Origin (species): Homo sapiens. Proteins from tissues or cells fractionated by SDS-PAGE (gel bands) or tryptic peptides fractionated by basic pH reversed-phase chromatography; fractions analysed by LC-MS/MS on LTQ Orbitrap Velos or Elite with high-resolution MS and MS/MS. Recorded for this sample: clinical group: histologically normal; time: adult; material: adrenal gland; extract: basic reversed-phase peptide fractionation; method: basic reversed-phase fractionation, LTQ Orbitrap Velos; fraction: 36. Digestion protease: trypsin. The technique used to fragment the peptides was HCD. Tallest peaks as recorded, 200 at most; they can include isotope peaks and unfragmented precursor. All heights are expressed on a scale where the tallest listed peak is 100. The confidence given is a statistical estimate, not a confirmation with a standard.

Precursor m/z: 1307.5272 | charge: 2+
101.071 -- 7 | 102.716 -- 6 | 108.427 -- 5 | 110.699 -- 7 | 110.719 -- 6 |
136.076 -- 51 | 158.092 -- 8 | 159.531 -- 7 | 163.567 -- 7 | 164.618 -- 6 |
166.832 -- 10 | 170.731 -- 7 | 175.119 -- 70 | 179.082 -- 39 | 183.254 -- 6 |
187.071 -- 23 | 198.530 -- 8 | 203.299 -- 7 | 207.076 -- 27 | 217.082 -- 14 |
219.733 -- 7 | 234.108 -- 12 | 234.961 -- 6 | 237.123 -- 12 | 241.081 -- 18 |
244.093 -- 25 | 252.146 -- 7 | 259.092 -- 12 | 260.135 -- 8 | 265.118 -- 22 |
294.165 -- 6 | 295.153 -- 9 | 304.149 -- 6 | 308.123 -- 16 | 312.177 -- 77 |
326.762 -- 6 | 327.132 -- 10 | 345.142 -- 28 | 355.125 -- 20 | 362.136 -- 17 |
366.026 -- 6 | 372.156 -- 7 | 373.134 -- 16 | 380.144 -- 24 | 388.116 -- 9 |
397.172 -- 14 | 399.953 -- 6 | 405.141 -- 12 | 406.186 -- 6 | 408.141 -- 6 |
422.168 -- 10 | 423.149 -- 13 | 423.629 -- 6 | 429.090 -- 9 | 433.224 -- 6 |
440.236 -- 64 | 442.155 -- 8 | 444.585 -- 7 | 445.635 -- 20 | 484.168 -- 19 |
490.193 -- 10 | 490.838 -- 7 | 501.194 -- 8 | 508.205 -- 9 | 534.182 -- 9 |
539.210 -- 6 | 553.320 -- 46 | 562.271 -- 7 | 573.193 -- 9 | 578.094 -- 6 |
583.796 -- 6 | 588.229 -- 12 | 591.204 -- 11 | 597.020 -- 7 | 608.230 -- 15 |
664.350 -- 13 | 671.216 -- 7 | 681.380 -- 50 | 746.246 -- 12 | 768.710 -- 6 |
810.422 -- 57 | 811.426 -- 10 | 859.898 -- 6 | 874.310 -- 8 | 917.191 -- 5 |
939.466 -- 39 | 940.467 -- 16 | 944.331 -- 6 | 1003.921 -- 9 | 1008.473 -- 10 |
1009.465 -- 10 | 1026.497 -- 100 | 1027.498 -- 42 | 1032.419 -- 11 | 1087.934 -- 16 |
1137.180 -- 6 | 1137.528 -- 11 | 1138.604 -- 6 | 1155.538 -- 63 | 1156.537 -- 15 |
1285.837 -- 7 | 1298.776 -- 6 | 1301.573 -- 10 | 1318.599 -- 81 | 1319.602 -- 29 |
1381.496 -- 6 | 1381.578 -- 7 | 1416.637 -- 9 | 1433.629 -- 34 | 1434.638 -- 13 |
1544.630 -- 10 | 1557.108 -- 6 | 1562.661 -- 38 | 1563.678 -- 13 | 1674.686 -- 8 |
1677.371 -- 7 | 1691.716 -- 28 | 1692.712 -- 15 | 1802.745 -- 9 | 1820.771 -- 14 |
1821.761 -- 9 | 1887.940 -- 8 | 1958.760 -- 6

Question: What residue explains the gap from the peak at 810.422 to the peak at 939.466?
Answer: A residue mass of 129.043, that of glutamate (E), matches the observed gap of 129.044.

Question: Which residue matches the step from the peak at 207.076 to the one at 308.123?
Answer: Difference 101.047, in line with threonine (T) (residue mass 101.048).

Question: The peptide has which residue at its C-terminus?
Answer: Arginine, i.e. R.

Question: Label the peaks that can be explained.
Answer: y1 +R = 175.12 | y2 +H = 312.18 | y3 +Q = 440.24 | y4 +L = 553.32 | y5 +Q = 681.38 | y6 +E = 810.42 | y7 +E = 939.47 | y8 +S = 1026.50 | y9 +E = 1155.54 | y10 +Y = 1318.60 | y11 +D = 1433.63 | y12 +E = 1562.66 | y13 +E = 1691.72 | y14 +E = 1820.77 | y16++ +GE = 1003.92 | y17++ +G = 1032.42 | b1 +(carb)-Y = 207.08 | b2 +T = 308.12 | b3 +D = 423.15 | b5 +QG = 608.23 | y1-NH3 = 158.09 | y2-H2O = 294.17 | y2-NH3 = 295.15 | y5-NH3 = 664.35 | y9-H2O = 1137.53 | y10-NH3 = 1301.57 | y13-NH3 = 1674.69 | y14-H2O = 1802.75 | y18-NH3++ = 1087.93 | b3-H2O = 405.14 | b4-NH3 = 534.18 | b5-NH3 = 591.20 | a1 = 179.08 | int. GE = 187.07 | int. TD = 217.08 | int. EE-H2O = 241.08 | int. DQ = 244.09 | int. EE = 259.09 | int. TDQ-H2O = 327.13 | int. TDQ = 345.14 | int. YES-H2O = 362.14 | int. GGEE = 373.13 | int. YES = 380.14 | int. EDY = 408.14 | imm Q = 101.07 | imm Y = 136.08 | y6 M+1 = 811.43 | y7 M+1 = 940.47 | y8 M+1 = 1027.50 | y9 M+1 = 1156.54 | y10 M+1 = 1319.60 | y11 M+1 = 1434.64 | y13 M+1 = 1692.71 | y14 M+1 = 1821.76

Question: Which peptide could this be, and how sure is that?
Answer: (carb)-YTDQGGEEEEDYESEEQLQHR
Reliability: secure, 99%
Also possible: nothing close

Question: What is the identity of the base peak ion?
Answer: The peak at m/z 1026.497 is y8: the last 8 residues (SEEQLQHR), charge 1+.